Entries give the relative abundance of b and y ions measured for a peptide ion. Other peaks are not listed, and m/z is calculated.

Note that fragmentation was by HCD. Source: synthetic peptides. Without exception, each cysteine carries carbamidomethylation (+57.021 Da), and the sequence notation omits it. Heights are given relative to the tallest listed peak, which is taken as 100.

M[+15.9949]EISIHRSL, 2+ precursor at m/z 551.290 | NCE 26
712.41	100 "y(6)"
825.49	53 "y(7)"
390.17	47 "b(3)"
512.29	47 "y(4)"
277.09	37 "b(2)"
375.24	20 "y(3)"
625.38	18 "y(5)"
442.23	14 "b(7)^2"
485.74	13 "b(8)^2"
413.25	12 "y(7)^2"
727.34	9 "b(6)"
954.54	8 "y(8)"
477.20	7 "b(4)"
356.71	3 "y(6)^2"
219.13	2 "y(2)"
477.77	2 "y(8)^2"
590.29	2 "b(5)"
883.45	2 "b(7)"

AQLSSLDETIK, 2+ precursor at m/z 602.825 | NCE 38
200.10	100 "b(2)"
892.46	36 "y(8)"
1005.55	27 "y(9)"
147.11	19 "y(1)"
361.24	19 "y(3)"
605.31	18 "y(5)"
490.29	17 "y(4)"
805.43	17 "y(7)"
260.20	14 "y(2)"
718.40	10 "y(6)"
313.19	8 "b(3)"

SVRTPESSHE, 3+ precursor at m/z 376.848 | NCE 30
471.72	100 "y(8)^2"
285.12	96 "y(2)"
444.26	83 "b(4)"
459.18	71 "y(4)"
521.25	34 "y(9)^2"
343.21	31 "b(3)"
271.16	25 "b(5)^2"
187.11	22 "b(2)"
372.15	21 "y(3)"
588.23	20 "y(5)"
343.14	17 "y(6)^2"
222.63	15 "b(4)^2"
685.28	14 "y(6)"
148.06	13 "y(1)"
757.38	11 "b(7)"
670.35	8 "b(6)"
172.11	6 "b(3)^2"

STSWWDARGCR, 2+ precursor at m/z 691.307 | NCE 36
310.16	100 "y(5)^2"
392.17	22 "y(3)"
175.12	20 "y(1)"
597.27	15 "y(9)^2"
619.31	15 "y(5)"
553.75	12 "y(8)^2"
189.09	11 "b(2)"
734.34	9 "y(6)"
460.71	7 "y(7)^2"
647.79	6 "y(10)^2"
276.12	5 "b(3)"
367.67	5 "y(6)^2"
990.44	5 "b(8)"
920.42	4 "y(7)"
1106.49	4 "y(8)"
335.15	3 "y(2)"
648.28	3 "b(5)"
1047.46	3 "b(9)"
763.30	1 "b(6)"

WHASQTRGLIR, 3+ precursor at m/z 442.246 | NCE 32
501.30	100 "y(9)^2"
569.83	40 "y(10)^2"
465.78	20 "y(8)^2"
324.15	16 "b(2)"
175.12	11 "y(1)"
458.31	7 "y(4)"
288.20	2 "y(2)"
395.18	2 "b(3)"
422.26	1 "y(7)^2"

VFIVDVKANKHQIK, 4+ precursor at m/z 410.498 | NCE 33
640.38	100 "y(11)^2"
483.80	75 "y(8)^2"
533.33	75 "y(9)^2"
590.84	73 "y(10)^2"
247.14	48 "b(2)"
147.11	47 "y(1)"
838.49	47 "y(7)"
525.31	45 "y(4)"
260.20	36 "y(2)"
419.75	23 "y(7)^2"
388.26	21 "y(3)"
767.45	19 "y(6)"
355.89	17 "y(9)^3"
966.58	17 "y(8)"
263.16	13 "y(4)^2"
696.92	12 "y(12)^2"
427.25	10 "y(11)^3"
653.41	9 "y(5)"
360.23	8 "b(3)"
384.23	6 "y(6)^2"
394.23	5 "y(10)^3"
327.21	4 "y(5)^2"
1180.68	4 "y(10)"
1065.65	3 "y(9)"
322.87	2 "y(8)^3"
464.95	2 "y(12)^3"
574.32	2 "b(5)"
459.30	1 "b(4)"

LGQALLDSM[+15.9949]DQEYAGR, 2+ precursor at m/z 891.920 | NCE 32
1187.46	100 "y(10)"
299.17	94 "b(3)"
370.21	79 "b(4)"
1300.55	79 "y(11)"
723.34	58 "y(6)"
1072.44	56 "y(9)"
466.24	38 "y(4)"
483.29	36 "b(5)"
1413.63	34 "y(12)"
232.14	30 "y(2)"
303.18	29 "y(3)"
838.37	25 "y(7)"
1484.67	20 "y(13)"
595.28	18 "y(5)"
985.40	16 "y(8)"
175.12	15 "y(1)"
171.11	12 "b(2)"
596.38	6 "b(6)"

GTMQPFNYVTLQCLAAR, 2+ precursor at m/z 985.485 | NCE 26
1552.79	100 "y(13)"
776.90	48 "y(13)^2"
932.50	48 "y(8)"
1031.57	33 "y(9)"
1194.63	24 "y(10)"
718.37	22 "y(6)"
1308.67	16 "y(11)"
831.45	14 "y(7)"
590.31	13 "y(5)"
418.18	11 "b(4)"
840.93	8 "y(14)^2"
1455.74	8 "y(12)"
175.12	7 "y(1)"
246.16	6 "y(2)"
317.19	6 "y(3)"
290.12	5 "b(3)"
430.28	5 "y(4)"
939.40	5 "b(8)"
956.97	5 "y(16)^2"
515.23	3 "b(5)"
776.34	3 "b(7)"
1038.47	3 "b(9)"

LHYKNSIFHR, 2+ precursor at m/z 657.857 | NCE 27
1064.56	100 "y(8)"
251.15	84 "b(2)"
601.31	56 "y(9)^2"
901.50	41 "y(7)"
773.41	35 "y(6)"
414.21	32 "b(3)"
175.12	13 "y(1)"
532.79	12 "y(8)^2"
659.36	11 "y(5)"
1140.59	7 "b(9)"
459.25	6 "y(3)"
312.18	5 "y(2)"
542.31	4 "b(4)"
1003.54	4 "b(8)"
572.33	3 "y(4)"
656.35	3 "b(5)"
856.47	3 "b(7)"
451.25	2 "y(7)^2"
743.38	2 "b(6)"